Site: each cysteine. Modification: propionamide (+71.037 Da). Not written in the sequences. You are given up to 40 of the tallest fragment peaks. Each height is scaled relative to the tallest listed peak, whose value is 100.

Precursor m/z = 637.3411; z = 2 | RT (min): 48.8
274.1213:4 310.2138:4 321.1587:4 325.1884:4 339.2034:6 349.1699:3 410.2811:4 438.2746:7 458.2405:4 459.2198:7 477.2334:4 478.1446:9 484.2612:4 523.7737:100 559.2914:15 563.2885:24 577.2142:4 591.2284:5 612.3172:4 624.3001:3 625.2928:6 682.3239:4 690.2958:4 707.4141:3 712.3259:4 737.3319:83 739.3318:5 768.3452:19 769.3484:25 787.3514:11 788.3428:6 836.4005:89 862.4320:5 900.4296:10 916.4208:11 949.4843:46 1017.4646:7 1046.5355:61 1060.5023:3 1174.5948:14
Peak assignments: 563.2885 (y4), 737.3319 (y5 +C), 836.4005 (y6 +V), 949.4843 (y7 +L), 1046.5355 (y8 +P), 523.7737 (y8++), 559.2914 (y9++ +A), 1174.5948 (y10 +G), 325.1884 (b4), 438.2746 (b5 +L), 274.1213 (int. VC), 310.2138 (int. PLV), 339.2034 (int. GAPL), 478.1446 (int. CCE), 484.2612 (int. PLVC), 577.2142 (int. VCCE), 591.2284 (int. CCEI), 787.3514 (int. PLVCCE)
Proposed sequence: VGAPLVCCEIK [very high]
Modifications: only the fixed ones
Theoretical neutral mass: 1272.6570 Da
Precursor mass error: +8.3 ppm
Matched intensity: 77%
Taxon: Homo sapiens
Observed mass: 1272.668 Da

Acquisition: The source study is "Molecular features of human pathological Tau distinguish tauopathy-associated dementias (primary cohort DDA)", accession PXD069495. Sample: Homo sapiens. Proteins were cut into peptides with trypsin. Note that the instrument was timsTOF Pro.